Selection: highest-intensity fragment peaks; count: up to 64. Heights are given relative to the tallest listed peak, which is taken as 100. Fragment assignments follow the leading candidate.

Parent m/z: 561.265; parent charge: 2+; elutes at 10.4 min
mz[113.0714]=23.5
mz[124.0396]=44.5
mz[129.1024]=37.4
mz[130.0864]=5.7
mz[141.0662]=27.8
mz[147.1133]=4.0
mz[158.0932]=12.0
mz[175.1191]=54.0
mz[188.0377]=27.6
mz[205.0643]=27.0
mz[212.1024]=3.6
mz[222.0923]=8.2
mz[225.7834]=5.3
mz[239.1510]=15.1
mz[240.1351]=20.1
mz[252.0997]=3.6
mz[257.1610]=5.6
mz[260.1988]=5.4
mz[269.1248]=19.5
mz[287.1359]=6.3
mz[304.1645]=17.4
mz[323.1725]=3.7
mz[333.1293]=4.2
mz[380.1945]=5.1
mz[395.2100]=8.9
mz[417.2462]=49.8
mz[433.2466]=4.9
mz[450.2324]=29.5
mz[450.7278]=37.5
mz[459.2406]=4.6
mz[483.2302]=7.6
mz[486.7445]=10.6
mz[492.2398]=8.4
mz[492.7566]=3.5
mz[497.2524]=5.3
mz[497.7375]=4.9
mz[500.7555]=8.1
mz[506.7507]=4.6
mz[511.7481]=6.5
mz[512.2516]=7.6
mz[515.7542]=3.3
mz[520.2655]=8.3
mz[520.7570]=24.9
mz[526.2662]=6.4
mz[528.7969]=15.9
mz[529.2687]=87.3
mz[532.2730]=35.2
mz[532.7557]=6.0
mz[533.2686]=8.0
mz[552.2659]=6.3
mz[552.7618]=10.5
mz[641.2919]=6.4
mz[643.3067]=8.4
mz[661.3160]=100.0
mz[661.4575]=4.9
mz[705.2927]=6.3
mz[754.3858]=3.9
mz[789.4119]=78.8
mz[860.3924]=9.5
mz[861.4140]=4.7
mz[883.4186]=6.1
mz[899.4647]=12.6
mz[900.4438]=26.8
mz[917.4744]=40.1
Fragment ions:
ion	m/z
b2-CH4SO	141.07
y1-NH3	158.09
y1	175.12
b2	205.06
internal QK	257.16
b3-CH4SO	269.12
y2-NH3	287.14
y2	304.16
y6²⁺	395.21
y3	417.25
y7-H2O²⁺	450.23
y7-NH3²⁺	450.73
y7²⁺	459.24
y8-CH4SO²⁺	500.76
b5-CH4SO	526.27
precursor-CH4SO²⁺	529.27
y4	532.27
y8²⁺	532.76
precursor-H2O²⁺	552.27
b6-CH4SO	641.29
y5-H2O	643.31
y5	661.32
b6	705.29
y6	789.41
b8-CH4SO	883.42
y7-H2O	899.46
y7-NH3	900.44
y7	917.47
Peptide: GM(ox)QKEDIER, probability 0.99
Bonds covered: 8 of 8
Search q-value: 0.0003

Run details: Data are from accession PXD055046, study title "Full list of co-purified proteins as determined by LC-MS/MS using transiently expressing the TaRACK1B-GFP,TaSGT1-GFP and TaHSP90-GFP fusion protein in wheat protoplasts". Species: Triticum aestivum. Experimental condition: material: protoplasts; genotype: transient expression of TaSGT1-GFP; treatment: bait TaSGT1-GFP; time: 16 h after transfection; extract: immunoprecipitation eluate. enzyme=trypsin. Fragmentation: HCD.